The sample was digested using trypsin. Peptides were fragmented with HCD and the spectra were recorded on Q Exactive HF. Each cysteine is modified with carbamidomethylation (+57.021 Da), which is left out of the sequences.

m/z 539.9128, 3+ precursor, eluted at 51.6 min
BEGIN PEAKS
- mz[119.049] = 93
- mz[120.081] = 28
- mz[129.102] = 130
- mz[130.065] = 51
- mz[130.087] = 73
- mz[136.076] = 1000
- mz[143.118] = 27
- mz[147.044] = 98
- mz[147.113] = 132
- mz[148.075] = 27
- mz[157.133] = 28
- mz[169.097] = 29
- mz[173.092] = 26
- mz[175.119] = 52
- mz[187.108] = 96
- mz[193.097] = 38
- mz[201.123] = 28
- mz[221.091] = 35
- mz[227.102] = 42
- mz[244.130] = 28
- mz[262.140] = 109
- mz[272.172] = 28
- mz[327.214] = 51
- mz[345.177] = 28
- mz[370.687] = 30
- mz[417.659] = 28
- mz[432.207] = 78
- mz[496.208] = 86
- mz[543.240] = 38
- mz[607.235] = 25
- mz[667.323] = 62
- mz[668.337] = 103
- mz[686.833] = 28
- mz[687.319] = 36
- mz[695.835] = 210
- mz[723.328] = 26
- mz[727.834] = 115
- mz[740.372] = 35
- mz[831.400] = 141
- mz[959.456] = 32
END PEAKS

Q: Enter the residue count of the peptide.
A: Residues: 13.

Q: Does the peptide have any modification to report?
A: Yes, it carries oxidation on M11.

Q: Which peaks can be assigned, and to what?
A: y1 +K (147.11) | y2 +D (262.14) | y4 +SM(+15.99) (496.21) | y12++ (727.83) | b2 +YG (221.09) | b7 (831.40) | y1-H2O (129.10) | y1-NH3 (130.09) | y2-H2O (244.13) | y3-CH4SO (345.18) | y4-CH4SO (432.21) | y5-NH3 (607.24) | y6-CH4SO (723.33) | y12-CH4SO++ (695.84) | a2 (193.10) | internal PE (227.10) | internal GLR (327.21) | immonium Y (136.08)

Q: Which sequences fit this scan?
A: YGLRPEDYQSM(+15.99)DK (very strong)

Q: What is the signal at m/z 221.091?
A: The ion b2 accounts for m/z 221.091: the first 2 residues (YG), charge 1+.